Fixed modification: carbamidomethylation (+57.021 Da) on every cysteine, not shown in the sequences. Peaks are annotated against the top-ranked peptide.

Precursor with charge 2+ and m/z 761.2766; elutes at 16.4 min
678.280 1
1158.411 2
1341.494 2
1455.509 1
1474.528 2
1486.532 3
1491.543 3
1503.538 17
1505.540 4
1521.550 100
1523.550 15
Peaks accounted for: 678.28 is y5; 1521.55 is precursor
Best match: YSNLPSEEDQMR and an iron(III) ion in place of three protons (+52.911 Da), position not fixed by the fragments
Certainty: 40%
Observed mass: 1520.539 Da

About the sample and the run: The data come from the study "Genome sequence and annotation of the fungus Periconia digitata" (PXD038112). The sample originates from Periconia digitata. Recorded for this sample: strain: Y3 (CNCM I-4278); material: mycelium. Proteins were proteolysed with trypsin. What were the spectra measured on? timsTOF Pro.